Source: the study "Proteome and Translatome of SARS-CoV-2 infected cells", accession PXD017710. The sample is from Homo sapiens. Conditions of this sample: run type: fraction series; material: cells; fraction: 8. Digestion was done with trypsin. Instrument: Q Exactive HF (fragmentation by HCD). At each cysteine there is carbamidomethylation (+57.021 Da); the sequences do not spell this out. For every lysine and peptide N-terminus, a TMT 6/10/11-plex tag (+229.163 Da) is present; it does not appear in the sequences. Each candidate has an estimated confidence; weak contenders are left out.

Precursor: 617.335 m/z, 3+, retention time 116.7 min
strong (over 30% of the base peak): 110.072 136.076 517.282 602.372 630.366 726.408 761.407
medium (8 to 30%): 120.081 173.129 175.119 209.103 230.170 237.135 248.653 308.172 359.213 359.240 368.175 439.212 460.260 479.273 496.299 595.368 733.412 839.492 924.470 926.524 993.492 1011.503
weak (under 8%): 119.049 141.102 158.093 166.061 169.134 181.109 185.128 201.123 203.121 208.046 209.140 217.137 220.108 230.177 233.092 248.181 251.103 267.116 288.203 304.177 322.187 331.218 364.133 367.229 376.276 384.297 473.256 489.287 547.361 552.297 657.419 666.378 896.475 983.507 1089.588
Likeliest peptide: ETGLMYSIMVHALR
ID confidence: confident
Modified residues: only the fixed ones
Formula: C79[13C]4H137N20[15N]O22S2
Share of listed intensity explained: 88%
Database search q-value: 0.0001
Species: Homo sapiens
Observed mass: 1848.983 Da
Fragment annotation: 110.07: immonium H | 136.08: immonium Y | 158.09: y1-17 | 173.13: SI-28 internal | 175.12: y1 | 181.11: HA-28 internal | 185.13: AL internal | 201.12: SI internal | 209.10: HA internal | 209.14: VH-28 internal | 230.17: cleaved tag | 233.09: YS-18 internal | 237.14: VH internal | 248.65: y4^2 | 251.10: YS internal | 288.20: y2 | 308.17: VHA internal | 322.19: HAL internal | 331.22: a1 | 359.21: b1 | 359.24: y3 | 368.18: MVH internal | 439.21: MVHA internal | 460.26: b2 | 479.27: y4-17 | 489.29: a3 | 496.30: y4 | 517.28: b3 | 595.37: y5 | 602.37: a4 | 630.37: b4 | 726.41: y6 | 733.41: a5 | 761.41: b5 | 839.49: y7 | 896.48: a6 | 924.47: b6 | 926.52: y8 | 983.51: a7 | 993.49: b7-18 | 1011.50: b7 | 1089.59: y9